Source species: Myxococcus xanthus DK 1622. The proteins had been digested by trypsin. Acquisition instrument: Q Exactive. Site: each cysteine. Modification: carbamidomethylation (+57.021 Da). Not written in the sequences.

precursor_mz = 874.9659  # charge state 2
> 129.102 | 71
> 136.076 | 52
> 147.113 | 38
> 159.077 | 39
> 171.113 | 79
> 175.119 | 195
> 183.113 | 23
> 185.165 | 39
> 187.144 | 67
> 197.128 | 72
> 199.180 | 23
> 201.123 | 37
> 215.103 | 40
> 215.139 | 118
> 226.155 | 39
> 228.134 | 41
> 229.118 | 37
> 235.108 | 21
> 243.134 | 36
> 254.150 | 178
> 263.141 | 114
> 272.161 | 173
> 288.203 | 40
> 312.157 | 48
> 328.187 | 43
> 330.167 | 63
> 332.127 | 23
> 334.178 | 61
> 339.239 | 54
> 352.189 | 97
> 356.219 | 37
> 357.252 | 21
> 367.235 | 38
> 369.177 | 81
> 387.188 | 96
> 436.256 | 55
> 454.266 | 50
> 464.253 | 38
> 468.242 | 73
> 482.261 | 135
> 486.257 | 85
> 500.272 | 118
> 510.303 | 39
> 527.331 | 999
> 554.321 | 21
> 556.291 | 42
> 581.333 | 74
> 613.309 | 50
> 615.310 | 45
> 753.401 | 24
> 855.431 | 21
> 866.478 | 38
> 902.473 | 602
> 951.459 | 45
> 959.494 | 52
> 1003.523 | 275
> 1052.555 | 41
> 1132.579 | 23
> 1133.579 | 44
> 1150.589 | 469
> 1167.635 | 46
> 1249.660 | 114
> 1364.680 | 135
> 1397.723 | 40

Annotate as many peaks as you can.
m/z 175.119: y1
m/z 288.203: y2
m/z 527.331: y5
m/z 902.473: y8
m/z 1003.523: y9
m/z 1150.589: y10
m/z 1249.660: y11
m/z 1364.680: y12
m/z 171.113: b2
m/z 272.161: b3
m/z 500.272: b5
m/z 510.303: y5-NH3
m/z 1132.579: y10-H2O
m/z 254.150: b3-H2O
m/z 367.235: b4-H2O
m/z 482.261: b5-H2O
m/z 581.333: b6-H2O
m/z 159.077: int GT
m/z 187.144: int TL-CO
m/z 197.128: int TL-H2O
m/z 201.123: int LD-CO
m/z 215.103: int DV
m/z 215.139: int TL
m/z 229.118: int LD
m/z 312.157: int TLD-H2O
m/z 328.187: int LDV
m/z 330.167: int TLD
m/z 387.188: int GTLD
m/z 136.076: imm(Y)

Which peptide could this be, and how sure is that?
LGTLDVFTPYDPAALR 99%

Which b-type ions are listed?
b2, b3 and b5.

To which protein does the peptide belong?
Acyl-CoA dehydrogenase (MXAN_5616, Q1D0R8), residues 568 to 583.